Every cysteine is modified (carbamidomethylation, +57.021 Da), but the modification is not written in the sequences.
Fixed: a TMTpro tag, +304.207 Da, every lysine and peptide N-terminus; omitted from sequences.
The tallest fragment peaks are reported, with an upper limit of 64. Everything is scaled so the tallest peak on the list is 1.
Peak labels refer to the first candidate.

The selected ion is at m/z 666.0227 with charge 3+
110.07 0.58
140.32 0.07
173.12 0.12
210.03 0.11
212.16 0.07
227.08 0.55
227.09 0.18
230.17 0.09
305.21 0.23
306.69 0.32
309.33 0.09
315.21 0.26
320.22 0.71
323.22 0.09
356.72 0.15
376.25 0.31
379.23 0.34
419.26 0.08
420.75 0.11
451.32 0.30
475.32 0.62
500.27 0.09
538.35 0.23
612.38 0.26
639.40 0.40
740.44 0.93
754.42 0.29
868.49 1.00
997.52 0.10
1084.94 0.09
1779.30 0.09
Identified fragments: 868.49 is b5 | 740.44 is b4 | 475.32 is b2 | 110.07 is imm(H) | 639.40 is y3 | 306.69 is b3++ | 376.25 is b1 | 451.32 is y1 | 754.42 is y4 | 612.38 is b3 | 305.21 is cleaved tag | 538.35 is y2 | 997.52 is y6 | 500.27 is b6++
Best hit: AVHQQMGWDTSK - almost certain, 99%
Calculated mass: 1995.0493 Da | Precursor error: -1.5 ppm | Intensity explained: 64% | Bond coverage: 10 of 11 | Order not fixed by the main ion series: G7-W8

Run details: Peptides were produced with trypsin as the protease. MS instrument: Orbitrap Exploris 480. Processing: isotope clusters collapsed and converted to charge 1; other peaks left as measured.